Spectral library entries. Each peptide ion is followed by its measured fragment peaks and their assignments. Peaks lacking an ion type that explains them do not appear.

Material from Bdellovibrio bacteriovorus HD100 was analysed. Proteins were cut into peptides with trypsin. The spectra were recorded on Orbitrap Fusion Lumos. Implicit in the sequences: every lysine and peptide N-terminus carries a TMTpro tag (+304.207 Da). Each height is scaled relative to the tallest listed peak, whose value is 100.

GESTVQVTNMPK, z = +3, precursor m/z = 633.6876
201.123 2 internal-TV
216.097 7 internal-TN
228.134 8 internal-VQ
274.690 11 y(2)^2
305.213 6 cleaved tag
451.320 24 y(1)
470.264 5 y(10)^3
491.277 5 b(2)
548.372 100 y(2)
578.311 7 b(3)
651.360 5 a(4)
661.347 23 b(4)-H2O
679.354 44 b(4)
679.414 5 y(3)
750.433 4 a(5)
760.412 6 b(5)-H2O
776.430 2 y(4)-NH3
778.425 41 b(5)
793.455 5 y(4)
877.476 4 y(5)-NH3
894.502 7 y(5)
906.483 30 b(6)
1005.550 5 b(7)
1088.581 2 b(8)-H2O
Match probability: 0.99

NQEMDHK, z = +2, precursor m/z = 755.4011
419.258 17 b(1)
451.321 55 y(1)
547.319 17 b(2)
588.379 100 y(2)
676.362 18 b(3)
746.891 24 p-NH3^2
834.452 14 y(4)
922.427 99 b(5)
1031.493 18 a(6)
1059.491 19 b(6)
Match probability: 0.98

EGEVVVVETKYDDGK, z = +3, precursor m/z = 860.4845
305.214 19 cleaved tag
406.262 10 a(1)
434.257 42 b(1)
451.320 20 y(1)
491.279 10 b(2)
508.341 100 y(2)
620.321 58 b(3)
623.369 45 y(3)
667.383 9 y(6)^2
691.392 14 a(4)
717.905 15 y(7)^2
718.405 15 y(7)^2 isotope
719.389 64 b(4)
738.390 24 y(4)
782.430 9 y(8)^2
818.458 92 b(5)
854.814 28 p-NH3^3
901.457 41 y(5)
917.525 48 b(6)
922.025 17 y(11)-H2O^2
979.041 18 b(12)^2
1016.592 25 b(7)
1036.554 28 b(13)^2
1073.591 12 y(14)^2
1145.635 16 b(8)
1434.810 10 y(7)
1563.837 14 y(8)
1662.926 15 y(9)
Match probability: 0.99

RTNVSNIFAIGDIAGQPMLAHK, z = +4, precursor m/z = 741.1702
201.105 5 internal-PM-CO
209.102 1 internal-AH
229.100 9 internal-PM
257.124 3 internal-AGQ
286.139 8 internal-IGD
294.693 18 y(2)^2
305.214 4 cleaved tag
330.211 8 y(3)^2
342.184 8 internal-PML
357.177 7 internal-AIGD
386.753 8 y(4)^2
431.756 2 b(5)^2
451.320 37 y(1)
488.777 19 b(6)^2
500.799 33 y(6)^2
545.319 29 b(7)^2
556.317 4 y(7)-NH3^2
588.378 42 y(2)
593.339 5 y(8)^2
618.854 39 b(8)^2
628.858 4 y(9)^2
654.372 74 b(9)^2
659.416 32 y(3)
710.914 21 b(10)^2
739.424 8 b(11)^2
771.423 6 y(12)^2
772.499 13 y(4)
796.938 100 b(12)^2
827.968 3 y(13)^2
853.480 16 b(13)^2
888.998 12 b(14)^2
903.539 6 y(5)
917.509 11 b(15)^2
976.547 7 b(6)
981.538 15 b(16)^2
1000.592 30 y(6)
1061.637 4 a(7)
1089.632 5 b(7)
1185.670 4 y(8)
1236.699 4 b(8)
1256.712 2 y(9)
1279.740 4 a(9)
1307.738 7 b(9)
1392.824 2 a(10)
1420.818 3 b(10)
1592.872 4 b(12)
Match probability: 0.99